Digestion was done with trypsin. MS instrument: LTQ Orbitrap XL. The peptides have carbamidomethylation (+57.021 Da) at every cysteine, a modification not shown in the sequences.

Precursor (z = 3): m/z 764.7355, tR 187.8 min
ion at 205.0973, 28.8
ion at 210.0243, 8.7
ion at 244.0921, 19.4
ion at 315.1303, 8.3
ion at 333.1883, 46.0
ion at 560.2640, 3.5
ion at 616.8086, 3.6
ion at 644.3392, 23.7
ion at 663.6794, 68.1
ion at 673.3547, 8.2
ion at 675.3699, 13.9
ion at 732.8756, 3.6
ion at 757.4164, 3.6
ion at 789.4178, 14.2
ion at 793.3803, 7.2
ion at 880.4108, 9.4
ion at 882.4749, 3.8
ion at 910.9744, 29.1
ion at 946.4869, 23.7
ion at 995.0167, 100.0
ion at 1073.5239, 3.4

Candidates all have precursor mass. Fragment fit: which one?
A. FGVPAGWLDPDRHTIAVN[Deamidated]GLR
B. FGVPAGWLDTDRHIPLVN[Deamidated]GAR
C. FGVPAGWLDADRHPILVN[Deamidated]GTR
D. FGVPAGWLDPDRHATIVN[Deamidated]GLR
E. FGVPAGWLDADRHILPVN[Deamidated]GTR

Which one? E, FGVPAGWLDADRHILPVN[Deamidated]GTR. Matched b and y ions: 8 for A, 8 for B, 9 for C, 8 for D and 11 for E.

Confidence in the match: 98%
Peak identities: 205.0973 [b2]; 333.1883 [y3]; 644.3392 [y6]; 663.6794 [y18+++]; 675.3699 [y12++]; 732.8756 [y13++]; 757.4164 [y7]; 789.4178 [y14++]; 882.4749 [y15++]; 910.9744 [y16++]; 946.4869 [y17++]; 995.0167 [y18++]